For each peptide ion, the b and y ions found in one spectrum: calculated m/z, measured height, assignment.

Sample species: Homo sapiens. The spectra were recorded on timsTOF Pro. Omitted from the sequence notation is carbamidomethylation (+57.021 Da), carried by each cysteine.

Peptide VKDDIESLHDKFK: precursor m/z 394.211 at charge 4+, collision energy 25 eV
343.198 856 b3
437.743 878 y7 2+
458.225 922 b4
537.303 999 y4
571.309 472 b5
674.362 538 y5
787.446 230 y6
874.478 911 y7
1003.521 648 y8

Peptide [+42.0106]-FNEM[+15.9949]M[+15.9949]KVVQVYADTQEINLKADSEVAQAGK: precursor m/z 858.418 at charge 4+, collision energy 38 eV
403.230 448 y4
428.172 448 b6 2+
433.172 260 b3
474.267 357 y5
552.288 454 y11 2+
573.336 315 y6
665.852 67 y13 2+
702.378 279 y7
722.394 351 y14 2+
786.915 297 y15 2+
789.410 708 y8
850.944 381 y16 2+
901.468 466 y17 2+
904.437 436 y9
954.406 442 b7
958.982 333 y18 2+
975.474 218 y10
994.500 818 y19 2+
1076.032 999 y20 2+
1103.569 321 y11
1125.566 375 y21 2+
1181.533 145 b9
1189.595 520 y22 2+
1330.696 333 y13
1443.665 321 b11

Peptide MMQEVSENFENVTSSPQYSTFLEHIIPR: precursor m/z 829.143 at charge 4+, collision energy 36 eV
272.172 506 y2
385.256 532 y3
391.147 289 b3
498.340 329 y4
520.189 670 b4
619.258 868 b5
635.399 421 y5
688.372 138 y11 2+
706.290 250 b6
764.441 776 y6
800.928 670 y13 2+
844.444 802 y14 2+
877.525 401 y7
887.960 368 y15 2+
938.484 999 y16 2+
949.375 361 b8
1045.039 401 y18 2+
1096.444 276 b9
1125.641 717 y9
1212.674 72 y10
1503.795 131 y12

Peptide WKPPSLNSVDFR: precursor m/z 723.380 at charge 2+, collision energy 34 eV
315.182 440 b2
322.187 999 y2
437.214 206 y3
623.315 375 y5
737.358 434 y6
937.474 348 y8
1034.526 369 y9
1124.573 60 b10
1131.579 402 y10

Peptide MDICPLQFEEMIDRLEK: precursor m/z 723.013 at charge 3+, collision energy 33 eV
247.075 999 b2
360.159 521 b3
520.189 415 b4
545.341 755 y4
660.367 691 y5
773.452 446 y6
824.424 914 y13 2+
858.385 468 b7
904.440 978 y14 2+
904.492 468 y7
1033.535 213 y8
1162.577 627 y9
1263.538 755 b10

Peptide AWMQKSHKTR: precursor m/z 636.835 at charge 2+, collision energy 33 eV
389.164 999 b3
517.223 799 b4
628.353 599 y5
645.318 799 b5
756.448 773 y6
884.506 679 y7
997.504 906 b8

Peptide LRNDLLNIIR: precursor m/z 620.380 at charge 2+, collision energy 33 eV
270.192 329 b2
288.203 498 y2
384.235 227 b3
401.287 234 y3
499.262 340 b4
515.330 296 y4
612.346 399 b5
628.414 992 y5
725.430 468 b6
741.498 867 y6
839.473 999 b7
856.525 150 y7
952.557 241 b8
970.568 684 y8
1065.641 113 b9